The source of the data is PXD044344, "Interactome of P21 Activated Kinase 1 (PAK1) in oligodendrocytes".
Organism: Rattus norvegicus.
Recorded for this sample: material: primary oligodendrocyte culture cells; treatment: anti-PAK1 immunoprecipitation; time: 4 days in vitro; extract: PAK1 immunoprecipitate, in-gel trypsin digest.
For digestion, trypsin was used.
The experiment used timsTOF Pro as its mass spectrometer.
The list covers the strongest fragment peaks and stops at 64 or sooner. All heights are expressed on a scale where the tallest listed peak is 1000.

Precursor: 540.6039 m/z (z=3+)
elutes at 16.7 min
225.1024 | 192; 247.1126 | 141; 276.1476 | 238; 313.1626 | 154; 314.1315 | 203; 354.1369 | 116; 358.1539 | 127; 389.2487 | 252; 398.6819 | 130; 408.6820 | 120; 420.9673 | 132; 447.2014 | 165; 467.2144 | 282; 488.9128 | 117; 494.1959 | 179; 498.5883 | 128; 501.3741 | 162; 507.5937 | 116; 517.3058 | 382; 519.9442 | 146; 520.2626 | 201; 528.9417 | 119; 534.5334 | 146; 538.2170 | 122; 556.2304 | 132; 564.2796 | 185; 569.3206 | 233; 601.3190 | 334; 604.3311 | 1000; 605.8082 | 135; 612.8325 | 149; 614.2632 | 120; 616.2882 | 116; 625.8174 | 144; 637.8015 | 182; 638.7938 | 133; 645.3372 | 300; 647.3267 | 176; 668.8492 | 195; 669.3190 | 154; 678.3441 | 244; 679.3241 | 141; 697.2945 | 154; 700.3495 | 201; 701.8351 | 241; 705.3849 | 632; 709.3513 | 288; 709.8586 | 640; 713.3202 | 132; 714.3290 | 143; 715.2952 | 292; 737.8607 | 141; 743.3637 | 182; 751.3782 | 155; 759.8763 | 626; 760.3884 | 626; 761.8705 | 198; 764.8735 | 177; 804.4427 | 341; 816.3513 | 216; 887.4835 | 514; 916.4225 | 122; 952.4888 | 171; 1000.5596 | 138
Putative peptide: TTESHLM[+15.9949]VTSQTLR, near certain
Modified residues: oxidation on M7 | Chemical formula: C66H114N20O25S | Cleavages seen: 10 of 13 | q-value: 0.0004 | Order not shown by the fragments: E3-S4, T12-R14
Peak assignments: 604.3311 y5 | 705.3849 y6 | 759.8763 y13++ | 887.4835 y8-CH4SO | 517.3058 y4 | 804.4427 y7 | 601.3190 y10++ | 709.3513 y12++ | 389.2487 y3 | 569.3206 y10-CH4SO++ | 816.3513 b7 | 314.1315 b3-H2O | 700.3495 y12-H2O++ | 751.3782 y13-NH3++ | 669.3190 b6 | 714.3290 b13-H2O++ | 556.2304 b5 | 538.2170 b5-H2O | 408.6820 b7++ | 354.1369 int(ESH) | 616.2882 b11++